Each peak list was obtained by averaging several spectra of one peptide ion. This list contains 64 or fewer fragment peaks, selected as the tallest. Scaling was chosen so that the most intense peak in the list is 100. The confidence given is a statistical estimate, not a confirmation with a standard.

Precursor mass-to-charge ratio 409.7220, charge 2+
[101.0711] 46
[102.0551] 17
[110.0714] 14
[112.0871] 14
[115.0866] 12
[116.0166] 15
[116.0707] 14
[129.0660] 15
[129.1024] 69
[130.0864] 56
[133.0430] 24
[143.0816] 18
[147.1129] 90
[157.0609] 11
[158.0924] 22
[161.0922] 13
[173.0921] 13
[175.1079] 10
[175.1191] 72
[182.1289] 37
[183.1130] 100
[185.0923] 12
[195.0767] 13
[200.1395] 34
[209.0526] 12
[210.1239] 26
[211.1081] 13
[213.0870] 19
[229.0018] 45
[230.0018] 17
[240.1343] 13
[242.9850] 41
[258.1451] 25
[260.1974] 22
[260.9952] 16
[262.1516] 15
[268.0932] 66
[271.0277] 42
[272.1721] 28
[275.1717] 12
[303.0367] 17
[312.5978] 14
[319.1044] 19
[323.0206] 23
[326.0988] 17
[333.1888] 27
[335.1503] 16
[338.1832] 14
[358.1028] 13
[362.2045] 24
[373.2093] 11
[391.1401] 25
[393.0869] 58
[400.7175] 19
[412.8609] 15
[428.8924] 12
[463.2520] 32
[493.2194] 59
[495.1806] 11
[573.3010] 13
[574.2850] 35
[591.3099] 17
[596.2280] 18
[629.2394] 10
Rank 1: QVQTSQK
Est. probability: 99%
Formula: C33H59N11O13; Calculated monoisotopic mass: 817.4294 Da; Bond coverage: 5 of 6; Protein's organism: Homo sapiens; Order not fixed by the main ion series: Q1-V2
What each peak is:
- 147.1129: y1
- 275.1717: y2
- 362.2045: y3
- 463.2520: y4
- 591.3099: y5
- 129.1024: y1-H2O
- 130.0864: y1-NH3
- 258.1451: y2-NH3
- 573.3010: y5-H2O
- 574.2850: y5-NH3
- 210.1239: b2-H2O
- 211.1081: b2-NH3
- 338.1832: b3-H2O
- 101.0711: a1
- 200.1395: a2
- 400.7175: prec-H2O++

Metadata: Organism of origin: Homo sapiens. Fragmentation by HCD.